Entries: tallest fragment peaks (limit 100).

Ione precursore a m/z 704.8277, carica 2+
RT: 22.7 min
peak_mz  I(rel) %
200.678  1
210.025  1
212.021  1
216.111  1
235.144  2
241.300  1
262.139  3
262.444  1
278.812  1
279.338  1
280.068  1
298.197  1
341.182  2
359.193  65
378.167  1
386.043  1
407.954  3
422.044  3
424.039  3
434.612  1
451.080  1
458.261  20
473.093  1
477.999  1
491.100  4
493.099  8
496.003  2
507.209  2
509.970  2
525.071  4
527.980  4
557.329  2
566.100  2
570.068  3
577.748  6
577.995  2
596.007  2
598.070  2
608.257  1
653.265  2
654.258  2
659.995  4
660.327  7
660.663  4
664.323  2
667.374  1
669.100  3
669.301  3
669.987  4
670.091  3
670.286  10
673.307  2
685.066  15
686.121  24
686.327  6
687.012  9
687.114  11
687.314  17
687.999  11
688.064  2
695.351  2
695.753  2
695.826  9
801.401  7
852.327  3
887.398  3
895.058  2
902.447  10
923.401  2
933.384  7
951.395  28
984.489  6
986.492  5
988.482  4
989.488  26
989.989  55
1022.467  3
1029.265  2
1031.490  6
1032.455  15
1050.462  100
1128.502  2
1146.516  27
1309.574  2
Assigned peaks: 262.139 is y2 +DK | 359.193 is y3 +P | 458.261 is y4 +V | 557.329 is y5 +V | 801.401 is y7 +DE | 902.447 is y8 +T | 1031.490 is y9 +E | 1146.516 is y10 +D | 1309.574 is y11 +Y | 378.167 is b3 +VYD | 507.209 is b4 +E | 608.257 is b5 +T | 852.327 is b7 +DE | 951.395 is b8 +V | 1050.462 is b9 +V | 341.182 is y3-H2O | 1128.502 is y10-H2O | 933.384 is b8-H2O | 1032.455 is b9-H2O | 235.144 is a2 | 923.401 is a8 | 1022.467 is a9 | 695.826 is precursor-H2O++
ID: VYDETDEVVPDK (almost certain, 99%)
Elemental formula: C61H93N13O25; Monoisotopic mass: 1407.6406 Da; Matched intensity: 50%; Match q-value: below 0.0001; Taxon: Staphylococcus aureus; Observed mass: 1407.641 Da

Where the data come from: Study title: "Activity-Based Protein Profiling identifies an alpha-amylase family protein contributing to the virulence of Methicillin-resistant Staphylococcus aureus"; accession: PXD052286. Taxon: Staphylococcus aureus. Live cells labelled with biotinylated probes (2 µM) or DMSO, lysed in RIPA, streptavidin enrichment, on-bead trypsin digestion, C18 cleanup; nanoLC C18 60 min gradient, Orbitrap Exploris 480 DDA Top20; Proteome Discoverer 2.5. Sample details: strain: USA300 JE2; material: cells; medium: tryptic soy agar with 100 mM MgCl2; time: 24 h growth; extract: streptavidin enrichment of probe-labelled proteins. Digestion: trypsin. For these spectra the fragmentation method was CID.